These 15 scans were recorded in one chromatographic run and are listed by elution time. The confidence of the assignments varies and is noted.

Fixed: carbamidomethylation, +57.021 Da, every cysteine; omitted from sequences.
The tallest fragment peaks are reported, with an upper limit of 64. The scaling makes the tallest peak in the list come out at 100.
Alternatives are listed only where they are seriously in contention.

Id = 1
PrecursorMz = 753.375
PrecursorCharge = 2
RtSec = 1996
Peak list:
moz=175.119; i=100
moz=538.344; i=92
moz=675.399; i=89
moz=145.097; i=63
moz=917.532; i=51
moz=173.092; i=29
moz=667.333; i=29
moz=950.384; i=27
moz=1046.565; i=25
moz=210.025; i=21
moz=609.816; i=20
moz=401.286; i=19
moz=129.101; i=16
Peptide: TADGDEGGKHHIIR (confidence 99%)
Marked peaks: 145.097 -> a2; 173.092 -> b2; 175.119 -> y1; 401.286 -> y3; 538.344 -> y4; 609.816 -> y11++; 667.333 -> y12++; 675.399 -> y5; 917.532 -> y8; 950.384 -> b10-H2O; 1046.565 -> y9

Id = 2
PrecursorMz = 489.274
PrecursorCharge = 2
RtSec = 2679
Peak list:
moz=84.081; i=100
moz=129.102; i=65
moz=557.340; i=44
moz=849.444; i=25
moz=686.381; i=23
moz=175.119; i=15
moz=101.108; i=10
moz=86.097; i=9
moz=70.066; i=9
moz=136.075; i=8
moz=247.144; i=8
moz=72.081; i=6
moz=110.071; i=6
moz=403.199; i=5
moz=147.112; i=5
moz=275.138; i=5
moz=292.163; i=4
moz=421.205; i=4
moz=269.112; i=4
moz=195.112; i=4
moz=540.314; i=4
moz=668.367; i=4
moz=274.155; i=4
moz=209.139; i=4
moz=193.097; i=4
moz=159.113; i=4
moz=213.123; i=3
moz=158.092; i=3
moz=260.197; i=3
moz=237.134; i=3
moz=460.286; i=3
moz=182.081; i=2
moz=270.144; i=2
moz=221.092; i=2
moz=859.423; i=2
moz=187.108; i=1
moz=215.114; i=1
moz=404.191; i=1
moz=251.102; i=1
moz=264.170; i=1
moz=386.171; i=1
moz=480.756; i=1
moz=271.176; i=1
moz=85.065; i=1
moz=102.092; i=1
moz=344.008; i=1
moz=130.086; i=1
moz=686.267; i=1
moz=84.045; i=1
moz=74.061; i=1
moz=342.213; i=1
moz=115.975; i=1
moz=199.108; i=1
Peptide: KYEPTALR (confidence 99%)
Marked peaks: 70.066 -> immonium P; 74.061 -> immonium T; 84.045 -> immonium E-H2O; 84.081 -> immonium K-NH3; 86.097 -> immonium L/I; 101.108 -> a1; 136.075 -> immonium Y; 158.092 -> y1-NH3; 175.119 -> y1; 199.108 -> internal PT; 264.170 -> a2; 270.144 -> internal PTA; 271.176 -> y2-NH3; 274.155 -> b2-H2O; 275.138 -> b2-NH3; 292.163 -> b2; 342.213 -> y3-NH3; 403.199 -> b3-H2O; 421.205 -> b3; 460.286 -> y4; 480.756 -> parent-NH3++; 540.314 -> y5-NH3; 557.340 -> y5; 668.367 -> y6-H2O; 686.381 -> y6; 849.444 -> y7

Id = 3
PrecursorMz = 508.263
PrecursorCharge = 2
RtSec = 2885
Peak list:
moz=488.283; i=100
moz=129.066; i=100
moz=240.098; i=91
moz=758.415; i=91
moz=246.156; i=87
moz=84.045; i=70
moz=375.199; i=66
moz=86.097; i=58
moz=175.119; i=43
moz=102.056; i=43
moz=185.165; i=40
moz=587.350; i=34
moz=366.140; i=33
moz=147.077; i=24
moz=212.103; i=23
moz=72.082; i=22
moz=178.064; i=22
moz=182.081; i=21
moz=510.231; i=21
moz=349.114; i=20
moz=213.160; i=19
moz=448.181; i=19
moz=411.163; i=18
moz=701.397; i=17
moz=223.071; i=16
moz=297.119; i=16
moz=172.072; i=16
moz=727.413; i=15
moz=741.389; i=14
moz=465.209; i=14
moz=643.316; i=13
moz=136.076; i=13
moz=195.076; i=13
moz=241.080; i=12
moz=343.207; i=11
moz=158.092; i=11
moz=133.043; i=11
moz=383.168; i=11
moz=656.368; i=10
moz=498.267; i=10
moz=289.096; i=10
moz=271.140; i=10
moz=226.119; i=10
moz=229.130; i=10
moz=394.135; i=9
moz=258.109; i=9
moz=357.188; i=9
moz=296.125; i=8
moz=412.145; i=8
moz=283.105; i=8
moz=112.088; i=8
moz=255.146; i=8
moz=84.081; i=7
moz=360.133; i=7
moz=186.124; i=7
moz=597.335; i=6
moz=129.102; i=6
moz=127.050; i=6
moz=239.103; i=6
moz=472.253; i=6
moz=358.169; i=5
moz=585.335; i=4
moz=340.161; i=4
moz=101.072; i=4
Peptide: EQGNVLEAR (confidence 99%)
Marked peaks: 72.082 -> immonium V; 84.045 -> immonium E-H2O; 86.097 -> immonium L/I; 101.072 -> immonium Q; 102.056 -> a1; 112.088 -> immonium R-NH3; 158.092 -> y1-NH3; 172.072 -> internal GN; 175.119 -> y1; 185.165 -> internal VL-CO; 213.160 -> internal VL; 229.130 -> y2-NH3; 240.098 -> b2-H2O; 241.080 -> b2-NH3; 246.156 -> y2; 258.109 -> b2; 271.140 -> internal GNV; 297.119 -> b3-H2O; 357.188 -> y3-H2O; 358.169 -> y3-NH3; 375.199 -> y3; 411.163 -> b4-H2O; 412.145 -> b4-NH3; 488.283 -> y4; 510.231 -> b5-H2O; 587.350 -> y5; 701.397 -> y6; 741.389 -> y7-NH3; 758.415 -> y7

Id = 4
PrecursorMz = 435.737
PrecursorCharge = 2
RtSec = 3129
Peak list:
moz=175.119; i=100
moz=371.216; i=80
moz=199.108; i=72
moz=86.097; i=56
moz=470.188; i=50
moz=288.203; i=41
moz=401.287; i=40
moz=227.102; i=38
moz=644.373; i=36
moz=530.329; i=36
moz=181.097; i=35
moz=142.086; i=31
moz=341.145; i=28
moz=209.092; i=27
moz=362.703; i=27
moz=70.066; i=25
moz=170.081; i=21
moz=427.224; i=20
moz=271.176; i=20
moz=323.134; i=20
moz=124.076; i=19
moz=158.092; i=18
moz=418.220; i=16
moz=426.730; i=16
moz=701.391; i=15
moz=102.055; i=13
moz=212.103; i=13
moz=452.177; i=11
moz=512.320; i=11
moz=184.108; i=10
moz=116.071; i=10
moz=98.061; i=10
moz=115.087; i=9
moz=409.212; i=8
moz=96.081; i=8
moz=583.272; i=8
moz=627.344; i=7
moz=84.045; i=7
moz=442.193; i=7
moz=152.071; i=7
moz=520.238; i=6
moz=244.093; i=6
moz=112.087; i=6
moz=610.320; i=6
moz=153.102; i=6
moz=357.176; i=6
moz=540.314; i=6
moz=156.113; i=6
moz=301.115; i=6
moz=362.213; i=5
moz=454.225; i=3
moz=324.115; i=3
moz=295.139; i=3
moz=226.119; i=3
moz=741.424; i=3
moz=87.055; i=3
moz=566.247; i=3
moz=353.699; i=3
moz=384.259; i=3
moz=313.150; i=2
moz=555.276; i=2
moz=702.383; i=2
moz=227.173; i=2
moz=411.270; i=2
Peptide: EPNELLR (confidence 70%)
Marked peaks: 70.066 -> immonium P; 84.045 -> immonium E-H2O; 86.097 -> immonium L/I; 87.055 -> immonium N; 102.055 -> a1; 112.087 -> immonium R-NH3; 158.092 -> y1-NH3; 175.119 -> y1; 184.108 -> internal PN-CO; 199.108 -> a2; 209.092 -> b2-H2O; 212.103 -> internal PN; 227.102 -> b2; 227.173 -> internal LL; 244.093 -> internal NE; 271.176 -> y2-NH3; 288.203 -> y2; 313.150 -> a3; 323.134 -> b3-H2O; 324.115 -> b3-NH3; 341.145 -> b3; 357.176 -> internal NEL; 362.213 -> y6-H2O++; 362.703 -> y6-NH3++; 371.216 -> y6++; 384.259 -> y3-NH3; 401.287 -> y3; 426.730 -> parent-H2O++; 427.224 -> parent-NH3++; 442.193 -> a4; 452.177 -> b4-H2O; 454.225 -> internal PNEL; 470.188 -> b4; 512.320 -> y4-H2O; 530.329 -> y4; 555.276 -> a5; 566.247 -> b5-NH3; 583.272 -> b5; 627.344 -> y5-NH3; 644.373 -> y5; 741.424 -> y6

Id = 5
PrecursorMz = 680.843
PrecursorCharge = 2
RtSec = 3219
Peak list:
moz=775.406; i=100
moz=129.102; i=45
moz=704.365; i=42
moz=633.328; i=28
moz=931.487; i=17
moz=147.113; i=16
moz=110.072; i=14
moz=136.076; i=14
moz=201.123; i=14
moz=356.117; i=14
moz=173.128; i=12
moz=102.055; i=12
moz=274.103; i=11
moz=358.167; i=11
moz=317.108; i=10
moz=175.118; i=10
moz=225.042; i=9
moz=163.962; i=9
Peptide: ISGGDGVAATVNSGR (confidence 90%)
Marked peaks: 173.128 -> a2; 175.118 -> y1; 201.123 -> b2; 317.108 -> internal SGGD; 633.328 -> y6; 704.365 -> y7; 775.406 -> y8; 931.487 -> y10

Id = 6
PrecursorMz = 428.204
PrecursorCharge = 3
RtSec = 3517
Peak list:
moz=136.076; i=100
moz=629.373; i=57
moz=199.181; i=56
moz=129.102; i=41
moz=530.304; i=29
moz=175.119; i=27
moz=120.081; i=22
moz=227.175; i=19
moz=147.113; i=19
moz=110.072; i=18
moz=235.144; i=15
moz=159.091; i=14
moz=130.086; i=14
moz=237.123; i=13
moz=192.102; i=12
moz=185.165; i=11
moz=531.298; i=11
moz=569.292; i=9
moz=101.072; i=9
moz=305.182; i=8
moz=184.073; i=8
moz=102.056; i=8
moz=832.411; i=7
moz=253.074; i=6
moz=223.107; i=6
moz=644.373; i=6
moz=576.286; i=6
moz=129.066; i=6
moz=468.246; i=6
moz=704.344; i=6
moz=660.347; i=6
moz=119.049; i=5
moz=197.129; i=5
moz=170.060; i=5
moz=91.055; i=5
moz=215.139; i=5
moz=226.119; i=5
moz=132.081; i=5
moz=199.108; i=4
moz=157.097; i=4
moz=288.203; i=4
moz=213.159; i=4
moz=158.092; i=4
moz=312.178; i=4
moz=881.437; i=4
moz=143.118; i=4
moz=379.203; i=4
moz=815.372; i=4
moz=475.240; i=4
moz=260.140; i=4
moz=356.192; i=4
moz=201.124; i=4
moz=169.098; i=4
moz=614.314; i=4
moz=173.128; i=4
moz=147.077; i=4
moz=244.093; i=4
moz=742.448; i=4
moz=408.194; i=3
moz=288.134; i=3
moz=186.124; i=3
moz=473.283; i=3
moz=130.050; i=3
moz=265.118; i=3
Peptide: YTWQQTYHR (confidence 99%)
Marked peaks: 101.072 -> immonium Q; 110.072 -> immonium H; 136.076 -> immonium Y; 158.092 -> y1-NH3; 159.091 -> immonium W; 175.119 -> y1; 237.123 -> a2; 265.118 -> b2; 312.178 -> y2; 408.194 -> y6-NH3++; 475.240 -> y3; 576.286 -> y4; 704.344 -> y5; 815.372 -> y6-NH3; 832.411 -> y6

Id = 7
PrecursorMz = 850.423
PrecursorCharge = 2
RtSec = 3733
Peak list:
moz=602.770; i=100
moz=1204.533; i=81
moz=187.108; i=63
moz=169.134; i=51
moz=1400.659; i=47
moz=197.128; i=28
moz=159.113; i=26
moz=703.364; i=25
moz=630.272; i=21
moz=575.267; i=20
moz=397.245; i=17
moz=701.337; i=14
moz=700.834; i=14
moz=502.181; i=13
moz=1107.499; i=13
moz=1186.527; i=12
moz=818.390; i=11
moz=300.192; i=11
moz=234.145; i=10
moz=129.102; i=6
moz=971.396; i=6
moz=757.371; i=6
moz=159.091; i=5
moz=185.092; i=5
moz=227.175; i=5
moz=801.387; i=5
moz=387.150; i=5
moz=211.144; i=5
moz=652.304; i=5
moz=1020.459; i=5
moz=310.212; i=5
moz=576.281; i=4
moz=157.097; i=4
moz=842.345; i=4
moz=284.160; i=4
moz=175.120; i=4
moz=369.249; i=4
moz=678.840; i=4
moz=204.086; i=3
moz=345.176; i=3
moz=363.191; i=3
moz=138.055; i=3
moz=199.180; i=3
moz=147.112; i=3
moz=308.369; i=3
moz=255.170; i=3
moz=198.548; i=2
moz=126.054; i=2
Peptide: SVIPVPSSDDKPDESK (confidence 99%)
Marked peaks: 129.102 -> y1-H2O; 147.112 -> y1; 157.097 -> internal PS-CO; 159.113 -> a2; 169.134 -> internal PV-CO; 185.092 -> internal PS; 187.108 -> b2; 197.128 -> internal PV; 211.144 -> internal IP; 234.145 -> y2; 284.160 -> internal VPS; 300.192 -> b3; 310.212 -> internal VIP; 345.176 -> y3-H2O; 363.191 -> y3; 369.249 -> a4; 387.150 -> internal PSSD; 397.245 -> b4; 502.181 -> internal PSSDD; 575.267 -> y5; 602.770 -> y11++; 630.272 -> internal PSSDDK; 652.304 -> y12++; 700.834 -> y13++; 701.337 -> y13++ M+1; 703.364 -> y6; 757.371 -> y14++; 818.390 -> y7; 1020.459 -> y9; 1186.527 -> y11-H2O; 1204.533 -> y11; 1400.659 -> y13

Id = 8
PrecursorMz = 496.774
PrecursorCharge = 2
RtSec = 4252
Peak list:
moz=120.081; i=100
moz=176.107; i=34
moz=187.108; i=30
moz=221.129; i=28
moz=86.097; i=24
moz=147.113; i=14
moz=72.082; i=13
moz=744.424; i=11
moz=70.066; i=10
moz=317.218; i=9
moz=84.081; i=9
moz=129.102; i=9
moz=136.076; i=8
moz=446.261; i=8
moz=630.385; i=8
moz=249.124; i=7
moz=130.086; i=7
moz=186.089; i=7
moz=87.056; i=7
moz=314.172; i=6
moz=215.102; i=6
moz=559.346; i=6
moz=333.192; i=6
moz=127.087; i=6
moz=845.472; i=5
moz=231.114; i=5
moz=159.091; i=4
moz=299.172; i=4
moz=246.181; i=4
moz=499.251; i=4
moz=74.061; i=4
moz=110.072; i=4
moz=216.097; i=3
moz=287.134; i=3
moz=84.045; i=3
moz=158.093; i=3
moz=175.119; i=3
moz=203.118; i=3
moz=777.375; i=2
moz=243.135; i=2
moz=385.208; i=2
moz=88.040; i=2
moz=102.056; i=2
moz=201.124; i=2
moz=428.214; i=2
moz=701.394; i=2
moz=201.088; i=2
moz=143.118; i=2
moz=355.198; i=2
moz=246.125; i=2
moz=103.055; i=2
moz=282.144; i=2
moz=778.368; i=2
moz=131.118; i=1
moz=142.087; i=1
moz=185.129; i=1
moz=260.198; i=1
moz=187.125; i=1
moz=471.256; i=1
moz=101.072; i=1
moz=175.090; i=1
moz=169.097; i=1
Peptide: FTNALEAVK (confidence 99%)
Marked peaks: 72.082 -> immonium V; 74.061 -> immonium T; 84.045 -> immonium E-H2O; 84.081 -> immonium K-NH3; 86.097 -> immonium L/I; 87.056 -> immonium N; 102.056 -> immonium E; 120.081 -> immonium F; 129.102 -> y1-H2O; 130.086 -> y1-NH3; 147.113 -> y1; 158.093 -> internal NA-CO; 185.129 -> internal AL; 186.089 -> internal NA; 201.088 -> internal EA; 216.097 -> internal TN; 221.129 -> a2; 231.114 -> b2-H2O; 243.135 -> internal LE; 246.181 -> y2; 249.124 -> b2; 287.134 -> internal TNA; 299.172 -> internal NAL; 314.172 -> internal ALE; 317.218 -> y3; 385.208 -> internal ALEA; 428.214 -> internal NALE; 446.261 -> y4; 559.346 -> y5; 630.385 -> y6; 744.424 -> y7; 845.472 -> y8

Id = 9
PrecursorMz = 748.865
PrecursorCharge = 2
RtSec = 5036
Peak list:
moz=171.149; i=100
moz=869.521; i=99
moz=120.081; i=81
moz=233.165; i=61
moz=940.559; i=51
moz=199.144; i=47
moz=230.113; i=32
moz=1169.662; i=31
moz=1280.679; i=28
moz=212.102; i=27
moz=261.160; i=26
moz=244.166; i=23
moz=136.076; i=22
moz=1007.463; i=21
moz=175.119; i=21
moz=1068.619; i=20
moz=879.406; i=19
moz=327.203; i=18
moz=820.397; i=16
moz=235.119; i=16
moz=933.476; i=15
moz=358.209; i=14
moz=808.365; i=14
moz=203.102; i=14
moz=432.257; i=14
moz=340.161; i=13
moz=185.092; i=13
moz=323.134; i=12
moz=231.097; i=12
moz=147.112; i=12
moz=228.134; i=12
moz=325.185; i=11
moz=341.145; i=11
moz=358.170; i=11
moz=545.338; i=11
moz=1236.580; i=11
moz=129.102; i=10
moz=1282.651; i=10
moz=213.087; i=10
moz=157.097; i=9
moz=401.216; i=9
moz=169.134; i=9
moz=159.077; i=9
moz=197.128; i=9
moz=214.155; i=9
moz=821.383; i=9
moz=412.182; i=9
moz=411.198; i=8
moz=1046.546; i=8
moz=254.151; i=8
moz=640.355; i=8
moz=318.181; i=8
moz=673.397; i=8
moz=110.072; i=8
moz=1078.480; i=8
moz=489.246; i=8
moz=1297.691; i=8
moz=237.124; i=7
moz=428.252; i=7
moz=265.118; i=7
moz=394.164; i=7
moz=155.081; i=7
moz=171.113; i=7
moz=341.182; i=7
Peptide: FLGTAGAASTMMNPK (confidence 65%); alternatively FIGTAGAASTMMNPK (confidence 30%)
I/L variants: identical fragment masses.
Marked peaks, taking the likeliest candidate: 120.081 -> immonium F; 129.102 -> y1-H2O; 147.112 -> y1; 212.102 -> internal GTA-H2O; 230.113 -> internal GTA; 233.165 -> a2; 244.166 -> y2; 261.160 -> b2; 318.181 -> b3; 341.182 -> y3-NH3; 358.209 -> y3; 401.216 -> b4-H2O; 489.246 -> y4; 808.365 -> y7; 879.406 -> y8; 1007.463 -> y10; 1236.580 -> y13
Another precursor seems to contribute: VVQTQAPVQLGSLR/2 at m/z 748.43, with 175.119 -> y1; 199.144 -> b2; 327.203 -> b3; 428.252 -> b4; 432.257 -> y4; 545.338 -> y5; 673.397 -> y6; 869.521 -> y8; 940.559 -> y9; 1068.619 -> y10; 1169.662 -> y11

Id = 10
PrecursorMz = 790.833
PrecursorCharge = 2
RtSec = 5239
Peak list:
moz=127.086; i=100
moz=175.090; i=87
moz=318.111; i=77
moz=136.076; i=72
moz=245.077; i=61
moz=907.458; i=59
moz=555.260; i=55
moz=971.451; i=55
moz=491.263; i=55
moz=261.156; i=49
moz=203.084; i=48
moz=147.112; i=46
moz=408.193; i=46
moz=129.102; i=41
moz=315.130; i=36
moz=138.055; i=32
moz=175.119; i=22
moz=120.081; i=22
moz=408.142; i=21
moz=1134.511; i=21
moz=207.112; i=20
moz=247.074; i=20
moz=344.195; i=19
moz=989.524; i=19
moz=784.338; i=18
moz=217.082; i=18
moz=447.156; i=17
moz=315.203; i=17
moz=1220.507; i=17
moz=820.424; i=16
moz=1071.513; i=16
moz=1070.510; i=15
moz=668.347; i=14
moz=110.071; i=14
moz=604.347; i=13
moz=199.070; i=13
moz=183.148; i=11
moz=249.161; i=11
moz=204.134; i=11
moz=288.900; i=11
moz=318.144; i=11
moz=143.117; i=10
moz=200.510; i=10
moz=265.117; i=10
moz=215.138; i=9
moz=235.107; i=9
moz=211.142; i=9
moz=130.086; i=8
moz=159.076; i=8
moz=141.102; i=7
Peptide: AMDEYSSEIFM(ox)GGK (confidence 99%)
Marked peaks: 120.081 -> immonium F; 129.102 -> y1-H2O; 130.086 -> y1-NH3; 136.076 -> immonium Y; 147.112 -> y1; 175.090 -> a2; 199.070 -> internal SE-H2O; 203.084 -> b2; 204.134 -> y2; 217.082 -> internal SE; 245.077 -> internal DE; 247.074 -> internal MD; 261.156 -> y3; 318.111 -> b3; 344.195 -> y4-CH4SO; 408.142 -> internal DEY; 408.193 -> y4; 447.156 -> b4; 491.263 -> y5-CH4SO; 555.260 -> y5; 604.347 -> y6-CH4SO; 668.347 -> y6; 820.424 -> y8-CH4SO; 907.458 -> y9-CH4SO; 971.451 -> y9; 1070.510 -> y10-CH4SO; 1071.513 -> y10-CH4SO M+1; 1134.511 -> y10

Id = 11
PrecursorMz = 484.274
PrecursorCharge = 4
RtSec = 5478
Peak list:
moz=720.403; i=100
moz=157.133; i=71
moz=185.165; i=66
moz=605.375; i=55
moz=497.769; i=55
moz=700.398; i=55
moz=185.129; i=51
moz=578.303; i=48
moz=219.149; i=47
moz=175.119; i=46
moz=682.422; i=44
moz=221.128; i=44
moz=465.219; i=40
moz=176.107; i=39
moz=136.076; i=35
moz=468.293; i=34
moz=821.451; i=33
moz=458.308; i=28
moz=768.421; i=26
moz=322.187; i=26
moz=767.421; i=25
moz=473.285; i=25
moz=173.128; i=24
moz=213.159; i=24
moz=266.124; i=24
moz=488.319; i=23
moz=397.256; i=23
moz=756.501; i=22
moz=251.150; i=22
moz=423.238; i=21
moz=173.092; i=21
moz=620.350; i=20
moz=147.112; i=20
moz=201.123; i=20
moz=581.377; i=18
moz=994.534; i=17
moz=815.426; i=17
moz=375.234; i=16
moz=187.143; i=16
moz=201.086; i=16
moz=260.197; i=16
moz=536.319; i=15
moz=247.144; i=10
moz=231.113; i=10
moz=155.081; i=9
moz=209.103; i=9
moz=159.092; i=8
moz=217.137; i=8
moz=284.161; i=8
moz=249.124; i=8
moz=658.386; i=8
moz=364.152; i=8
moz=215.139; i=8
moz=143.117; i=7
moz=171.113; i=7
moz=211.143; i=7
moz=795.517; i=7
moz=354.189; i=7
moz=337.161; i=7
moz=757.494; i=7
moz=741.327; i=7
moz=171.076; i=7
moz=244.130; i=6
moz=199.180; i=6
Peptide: IALVDSHSSQTLTLAHLK (confidence 90%)
Marked peaks: 147.112 -> y1; 157.133 -> a2; 185.129 -> b2; 260.197 -> y2; 397.256 -> y3; 468.293 -> y4; 581.377 -> y5; 682.422 -> y6

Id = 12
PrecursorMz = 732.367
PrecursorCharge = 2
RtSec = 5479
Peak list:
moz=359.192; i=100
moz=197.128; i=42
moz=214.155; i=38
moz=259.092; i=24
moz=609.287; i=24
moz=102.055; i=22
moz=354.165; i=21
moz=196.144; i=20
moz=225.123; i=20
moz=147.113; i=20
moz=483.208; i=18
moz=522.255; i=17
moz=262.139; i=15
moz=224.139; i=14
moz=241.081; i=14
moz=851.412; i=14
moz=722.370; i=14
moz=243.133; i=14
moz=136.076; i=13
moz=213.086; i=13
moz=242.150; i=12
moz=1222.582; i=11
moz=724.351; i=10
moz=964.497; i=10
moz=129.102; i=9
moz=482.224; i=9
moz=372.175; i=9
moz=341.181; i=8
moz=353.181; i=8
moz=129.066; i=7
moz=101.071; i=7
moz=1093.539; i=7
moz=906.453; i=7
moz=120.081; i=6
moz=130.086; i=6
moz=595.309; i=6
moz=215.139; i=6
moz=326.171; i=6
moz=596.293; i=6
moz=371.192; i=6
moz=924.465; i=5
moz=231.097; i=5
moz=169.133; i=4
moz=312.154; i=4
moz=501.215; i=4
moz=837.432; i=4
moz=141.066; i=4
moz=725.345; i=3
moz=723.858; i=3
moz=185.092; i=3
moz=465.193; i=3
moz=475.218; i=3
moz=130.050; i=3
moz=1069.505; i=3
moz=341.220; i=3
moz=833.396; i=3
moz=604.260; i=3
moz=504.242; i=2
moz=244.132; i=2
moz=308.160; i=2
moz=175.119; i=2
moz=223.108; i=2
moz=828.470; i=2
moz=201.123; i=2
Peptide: QLEELEISYPDK (confidence 99%)
Marked peaks: 101.071 -> a1; 102.055 -> immonium E; 129.102 -> y1-H2O; 130.086 -> y1-NH3; 136.076 -> immonium Y; 147.113 -> y1; 185.092 -> internal PD-CO; 201.123 -> internal IS; 213.086 -> internal PD; 214.155 -> a2; 215.139 -> internal LE-CO; 224.139 -> b2-H2O; 225.123 -> b2-NH3; 231.097 -> internal EE-CO; 241.081 -> internal EE-H2O; 242.150 -> b2; 243.133 -> internal LE; 244.132 -> y2-H2O; 259.092 -> internal EE; 262.139 -> y2; 341.181 -> y3-H2O; 353.181 -> b3-H2O; 354.165 -> b3-NH3; 359.192 -> y3; 371.192 -> b3; 372.175 -> internal LEE; 482.224 -> b4-H2O; 483.208 -> b4-NH3; 501.215 -> internal EELE; 504.242 -> y4-H2O; 522.255 -> y4; 595.309 -> b5-H2O; 596.293 -> b5-NH3; 609.287 -> y5; 722.370 -> y6; 723.858 -> parent-NH3++; 724.351 -> b6-H2O; 833.396 -> y7-H2O; 837.432 -> b7-H2O; 851.412 -> y7; 924.465 -> b8-H2O; 964.497 -> y8; 1093.539 -> y9; 1222.582 -> y10

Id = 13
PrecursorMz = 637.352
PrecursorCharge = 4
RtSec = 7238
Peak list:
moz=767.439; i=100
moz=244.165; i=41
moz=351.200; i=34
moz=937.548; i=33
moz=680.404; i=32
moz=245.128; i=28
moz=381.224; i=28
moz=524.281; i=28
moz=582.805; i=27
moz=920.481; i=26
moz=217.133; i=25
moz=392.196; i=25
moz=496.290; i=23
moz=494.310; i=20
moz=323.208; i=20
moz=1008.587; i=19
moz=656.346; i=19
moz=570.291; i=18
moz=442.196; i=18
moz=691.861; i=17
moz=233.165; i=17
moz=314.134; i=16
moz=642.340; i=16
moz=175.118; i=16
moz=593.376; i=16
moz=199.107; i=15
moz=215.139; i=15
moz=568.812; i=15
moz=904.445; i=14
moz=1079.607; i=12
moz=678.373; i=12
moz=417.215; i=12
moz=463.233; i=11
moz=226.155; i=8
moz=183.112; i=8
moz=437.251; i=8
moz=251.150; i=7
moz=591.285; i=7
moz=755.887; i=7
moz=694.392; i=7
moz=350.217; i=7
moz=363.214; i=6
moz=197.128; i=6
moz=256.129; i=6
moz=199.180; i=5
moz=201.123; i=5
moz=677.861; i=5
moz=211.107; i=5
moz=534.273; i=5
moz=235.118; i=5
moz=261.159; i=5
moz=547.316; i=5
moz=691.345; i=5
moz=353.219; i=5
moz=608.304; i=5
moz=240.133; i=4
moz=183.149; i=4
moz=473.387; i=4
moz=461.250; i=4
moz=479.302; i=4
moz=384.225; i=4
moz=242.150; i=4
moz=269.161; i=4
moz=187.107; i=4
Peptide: GVPTDQKPGPVPFFAAGISSVLHPK (confidence 90%)
Marked peaks: 226.155 -> a3; 242.150 -> internal AGI; 244.165 -> y2; 314.134 -> internal PTD; 350.217 -> internal VLH; 351.200 -> internal PGPV; 363.214 -> y3-H2O; 381.224 -> y3; 384.225 -> y7++; 392.196 -> internal PFF; 437.251 -> internal SVLH; 442.196 -> internal PTDQ; 463.233 -> internal PFFA; 494.310 -> y4; 496.290 -> y10-NH3++; 534.273 -> internal PFFAA; 570.291 -> internal PTDQK; 593.376 -> y5; 678.373 -> y13-H2O++; 680.404 -> y6; 767.439 -> y7; 937.548 -> y9; 1008.587 -> y10; 1079.607 -> y11

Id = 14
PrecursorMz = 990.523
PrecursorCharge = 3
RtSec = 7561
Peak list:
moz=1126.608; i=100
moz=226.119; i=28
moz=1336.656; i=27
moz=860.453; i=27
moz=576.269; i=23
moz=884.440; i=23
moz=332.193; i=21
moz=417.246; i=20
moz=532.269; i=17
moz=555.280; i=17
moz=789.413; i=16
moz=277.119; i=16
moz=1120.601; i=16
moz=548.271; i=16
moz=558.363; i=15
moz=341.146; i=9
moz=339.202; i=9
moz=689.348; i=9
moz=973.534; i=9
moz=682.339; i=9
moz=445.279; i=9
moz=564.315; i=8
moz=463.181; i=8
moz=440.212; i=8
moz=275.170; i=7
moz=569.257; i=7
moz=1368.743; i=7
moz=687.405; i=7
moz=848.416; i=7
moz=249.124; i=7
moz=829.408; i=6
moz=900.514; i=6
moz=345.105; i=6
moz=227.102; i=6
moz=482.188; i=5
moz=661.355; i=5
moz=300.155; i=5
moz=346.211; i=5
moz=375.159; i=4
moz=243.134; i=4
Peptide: FEEGIIGTPQLTDSLEIPENVELLGQK (confidence 90%)
Marked peaks: 226.119 -> internal PQ; 227.102 -> internal PE; 243.134 -> internal LE; 249.124 -> a2; 275.170 -> y2; 277.119 -> b2; 300.155 -> internal EGI; 332.193 -> y3; 339.202 -> internal PQL; 341.146 -> internal PEN; 440.212 -> internal PENV; 445.279 -> y4; 463.181 -> b4; 548.271 -> a5; 555.280 -> internal PQLTD; 558.363 -> y5; 569.257 -> internal PENVE; 576.269 -> b5; 661.355 -> a6; 682.339 -> internal PENVEL; 687.405 -> y6; 689.348 -> b6; 829.408 -> b8-H2O; 884.440 -> y16-NH3++; 900.514 -> y8; 1126.608 -> y10; 1368.743 -> y12

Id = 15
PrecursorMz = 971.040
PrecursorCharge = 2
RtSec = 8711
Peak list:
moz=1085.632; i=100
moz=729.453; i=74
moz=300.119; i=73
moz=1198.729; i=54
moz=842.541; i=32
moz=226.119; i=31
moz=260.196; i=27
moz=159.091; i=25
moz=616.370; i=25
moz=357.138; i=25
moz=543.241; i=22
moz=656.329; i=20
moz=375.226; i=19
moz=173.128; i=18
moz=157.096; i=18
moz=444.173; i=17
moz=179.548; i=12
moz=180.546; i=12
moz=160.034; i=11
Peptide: ISPSDGSVLGWILLQDLK (confidence 90%)
Marked peaks: 159.091 -> immonium W; 173.128 -> a2; 260.196 -> y2; 300.119 -> internal PSD; 375.226 -> y3; 444.173 -> internal PSDGS; 543.241 -> internal PSDGSV; 616.370 -> y5; 729.453 -> y6; 842.541 -> y7; 1085.632 -> y9; 1198.729 -> y10

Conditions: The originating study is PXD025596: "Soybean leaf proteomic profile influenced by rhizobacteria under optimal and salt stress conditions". Sampled organism(s): Glycine max. Soybean seeds were inoculated with the rhizobacteria Rhizobium sp. SL42, Hydrogenophaga sp. SL48, or both, with or without Bradyrhizobium japonicum, and grown under optimal or 150 mM NaCl conditions. Leaf proteomes were compared between inoculated and control plants to study growth promotion and salt stress responses. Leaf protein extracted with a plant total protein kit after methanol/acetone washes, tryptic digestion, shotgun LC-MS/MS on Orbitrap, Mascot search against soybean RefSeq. Conditions of this sample: material: leaf; setting: growth chamber, vermiculite; time: 28 days after planting. Cleavage enzyme: trypsin. The measurements were made on Q Exactive HF.